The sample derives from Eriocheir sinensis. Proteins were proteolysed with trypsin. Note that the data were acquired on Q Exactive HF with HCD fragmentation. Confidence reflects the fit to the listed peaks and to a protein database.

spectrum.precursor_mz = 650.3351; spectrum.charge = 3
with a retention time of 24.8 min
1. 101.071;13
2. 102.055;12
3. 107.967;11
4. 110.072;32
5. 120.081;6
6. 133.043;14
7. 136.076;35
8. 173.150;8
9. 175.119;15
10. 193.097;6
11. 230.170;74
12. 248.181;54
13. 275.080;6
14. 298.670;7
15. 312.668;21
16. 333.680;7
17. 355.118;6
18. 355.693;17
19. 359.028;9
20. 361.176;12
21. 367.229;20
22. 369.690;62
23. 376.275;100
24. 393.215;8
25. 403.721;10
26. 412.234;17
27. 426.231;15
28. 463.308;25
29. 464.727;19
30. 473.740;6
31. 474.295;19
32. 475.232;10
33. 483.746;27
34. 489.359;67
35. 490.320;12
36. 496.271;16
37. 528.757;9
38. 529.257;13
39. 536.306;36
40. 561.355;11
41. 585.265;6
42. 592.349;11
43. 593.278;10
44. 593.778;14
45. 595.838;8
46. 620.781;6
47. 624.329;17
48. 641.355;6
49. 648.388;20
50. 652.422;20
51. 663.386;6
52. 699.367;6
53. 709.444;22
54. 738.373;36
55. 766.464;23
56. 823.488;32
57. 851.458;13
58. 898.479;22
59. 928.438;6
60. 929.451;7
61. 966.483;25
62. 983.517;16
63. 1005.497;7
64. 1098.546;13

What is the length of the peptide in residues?
The peptide is 13 residues long.

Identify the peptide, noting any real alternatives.
[TMT6plex]-HEQNIDC[Carbamidomethyl]GGGYLK[TMT6plex]
Est. probability: 99%

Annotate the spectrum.
376.275 (y1) | 489.359 (y2) | 652.422 (y3) | 709.444 (y4) | 766.464 (y5) | 823.488 (y6) | 983.517 (y7) | 1098.546 (y8) | 367.229 (b1) | 496.271 (b2) | 624.329 (b3) | 312.668 (b3^2) | 738.373 (b4) | 369.690 (b4^2) | 851.458 (b5) | 426.231 (b5^2) | 966.483 (b6) | 483.746 (b6^2) | 620.781 (b9^2) | 361.176 (b4-NH3^2) | 475.232 (b6-NH3^2) | 275.080 (int. C[Carbamidomethyl]GG) | 101.071 (immonium Q) | 102.055 (immonium E) | 110.072 (immonium H) | 133.043 (immonium C(cam)) | 136.076 (immonium Y) | 230.170 (whole tag)

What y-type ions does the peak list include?
y1, y2, y3, y4, y5, y6, y7 and y8.

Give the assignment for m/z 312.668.
The peak at m/z 312.668 is assigned to b3^2, which represents the first 3 residues (HEQ), charge 2+.

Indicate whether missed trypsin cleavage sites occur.
Zero.

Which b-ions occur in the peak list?
b1, b2, b3, b4, b5, b6 and b9.